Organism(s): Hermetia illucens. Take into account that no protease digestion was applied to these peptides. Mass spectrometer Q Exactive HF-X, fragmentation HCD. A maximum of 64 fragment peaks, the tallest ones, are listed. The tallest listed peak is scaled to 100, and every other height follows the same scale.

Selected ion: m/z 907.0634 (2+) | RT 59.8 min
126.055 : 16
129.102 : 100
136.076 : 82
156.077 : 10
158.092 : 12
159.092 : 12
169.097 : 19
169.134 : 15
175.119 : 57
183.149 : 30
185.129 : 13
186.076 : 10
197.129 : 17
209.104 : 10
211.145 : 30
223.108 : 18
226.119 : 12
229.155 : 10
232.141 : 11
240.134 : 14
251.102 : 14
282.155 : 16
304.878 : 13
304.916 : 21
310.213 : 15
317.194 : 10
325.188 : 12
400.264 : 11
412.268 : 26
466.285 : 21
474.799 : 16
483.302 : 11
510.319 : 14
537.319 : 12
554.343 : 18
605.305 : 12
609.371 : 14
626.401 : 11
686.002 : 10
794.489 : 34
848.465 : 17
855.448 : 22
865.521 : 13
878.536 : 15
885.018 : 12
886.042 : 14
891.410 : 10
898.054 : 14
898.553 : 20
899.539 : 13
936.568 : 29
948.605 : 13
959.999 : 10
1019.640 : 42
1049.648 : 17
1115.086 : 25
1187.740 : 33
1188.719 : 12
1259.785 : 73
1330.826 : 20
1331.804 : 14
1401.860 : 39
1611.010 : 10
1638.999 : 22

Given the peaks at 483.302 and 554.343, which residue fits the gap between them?
For a gap of 71.041, the match is alanine (A), with residue mass 71.037.

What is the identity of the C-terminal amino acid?
Residue: arginine (R).

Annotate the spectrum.
  175.12 y1 +R
  317.19 y3 +AA
  626.40 y6 +PIV
  794.49 y8 +PA
  865.52 y9 +A
  936.57 y10 +A
  1049.65 y11 +L
  1259.79 y13 +PL
  1330.83 y14 +A
  1401.86 y15 +A
  185.13 b2 +LA
  412.27 b4 +AR
  483.30 b5 +A
  554.34 b6 +A
  948.61 b10
  474.80 b10++
  1019.64 b11 +A
  510.32 b11++
  1187.74 b13 +PA
  1639.00 b18
  158.09 y1-NH3
  609.37 y6-NH3
  466.29 b5-NH3
  537.32 b6-NH3
  1611.01 a18
  898.05 precursor-H2O++
  898.55 precursor-NH3++
  169.10 internal AP
  183.15 internal PL-CO
  211.15 internal PL
  240.13 internal AAP
  310.21 internal PIV

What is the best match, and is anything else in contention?
1. LAARAAPLLAAPAPIVAAR (high, 99%)

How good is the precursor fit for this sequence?
+1.4 ppm, based on a calculated m/z of 907.0622.